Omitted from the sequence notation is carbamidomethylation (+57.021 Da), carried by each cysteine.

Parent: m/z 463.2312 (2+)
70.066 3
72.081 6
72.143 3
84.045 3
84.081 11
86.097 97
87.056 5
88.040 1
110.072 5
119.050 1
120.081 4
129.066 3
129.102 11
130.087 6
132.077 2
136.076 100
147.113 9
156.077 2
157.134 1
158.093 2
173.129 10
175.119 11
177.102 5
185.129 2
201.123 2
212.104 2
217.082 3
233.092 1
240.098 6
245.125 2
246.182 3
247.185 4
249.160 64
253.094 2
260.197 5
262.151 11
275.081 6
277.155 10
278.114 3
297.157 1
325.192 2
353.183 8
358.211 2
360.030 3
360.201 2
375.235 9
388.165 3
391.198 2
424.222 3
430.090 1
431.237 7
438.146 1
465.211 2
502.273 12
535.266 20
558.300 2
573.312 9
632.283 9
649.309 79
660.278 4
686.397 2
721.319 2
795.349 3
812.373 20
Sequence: LYNCISR - high, 99%
PTMs: only the fixed ones; Formula: C39H64N12O12S; Monoisotopic mass: 924.4487 Da; Error: -1.0 ppm; Share of listed intensity explained: 74%; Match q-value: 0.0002; From protein: SusD/RagB family protein (PBR_2401, D8DUK8)
Peak identities: 136.08 imm(Y), 86.10 imm(L/I), 649.31 y5, 249.16 a2, 812.37 y6, 535.27 y4, 175.12 y1, 262.15 y2, 277.16 b2, 173.13 internal-IS-CO, 632.28 y5-NH3, 375.24 y3, 275.08 internal-NC, 87.06 imm(N), 388.17 internal-NCI, 278.11 internal-YN, 795.35 y6-NH3, 158.09 y1-NH3, 245.13 y2-NH3, 391.20 b3, 358.21 y3-NH3, 201.12 internal-IS, 438.15 internal-YNC

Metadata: Species: Segatella baroniae B14. Protease: trypsin. Which instrument and fragmentation? Q Exactive HF and HCD.